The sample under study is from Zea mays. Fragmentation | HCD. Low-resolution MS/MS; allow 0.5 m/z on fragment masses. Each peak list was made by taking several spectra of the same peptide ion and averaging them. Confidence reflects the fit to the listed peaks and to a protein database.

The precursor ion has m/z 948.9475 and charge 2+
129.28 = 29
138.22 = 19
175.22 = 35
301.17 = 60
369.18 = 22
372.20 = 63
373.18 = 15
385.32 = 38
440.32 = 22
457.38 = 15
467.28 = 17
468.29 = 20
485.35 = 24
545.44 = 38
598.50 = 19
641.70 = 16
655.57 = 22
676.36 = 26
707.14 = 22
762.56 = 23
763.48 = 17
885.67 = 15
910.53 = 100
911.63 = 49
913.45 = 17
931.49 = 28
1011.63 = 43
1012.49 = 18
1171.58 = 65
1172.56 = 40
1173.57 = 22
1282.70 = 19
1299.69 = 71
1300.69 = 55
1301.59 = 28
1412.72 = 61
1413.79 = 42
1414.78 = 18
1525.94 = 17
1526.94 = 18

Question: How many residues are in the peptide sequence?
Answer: 16 residues in total.

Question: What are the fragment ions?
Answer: {"175.22": "y(1) +R", "385.32": "y(3) +PI", "545.44": "y(4) +C(cam)", "676.36": "y(5) +M", "910.53": "y(7) +PH", "1011.63": "y(8) +T", "1171.58": "y(9) +C(cam)", "1299.69": "y(10) +Q", "1412.72": "y(11) +L", "707.14": "y(11)^2", "1525.94": "y(12) +L", "301.17": "b(3) +DGQ", "372.20": "b(4) +A", "485.35": "b(5) +L", "598.50": "b(6) +L", "1282.70": "y(10)-NH3", "467.28": "b(5)-H2O", "468.29": "b(5)-NH3", "457.38": "a(5)", "373.18": "b(4) 13C", "911.63": "y(7) 13C", "1012.49": "y(8) 13C", "1172.56": "y(9) 13C", "1300.69": "y(10) 13C", "1413.79": "y(11) 13C", "1526.94": "y(12) 13C"}

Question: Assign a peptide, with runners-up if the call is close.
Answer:
  DGQALLQC(cam)TPHMC(cam)PIR - 99%

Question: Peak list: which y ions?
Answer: y1, y3, y4, y5, y7, y8, y9, y10, y11 and y12.

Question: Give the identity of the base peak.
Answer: For m/z 910.53, the assignment is y(7): the last 7 residues (PHMCPIR), charge 1+.

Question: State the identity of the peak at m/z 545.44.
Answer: Ion: y(4). m/z: 545.44. Corresponds to the last 4 residues (CPIR), charge 1+.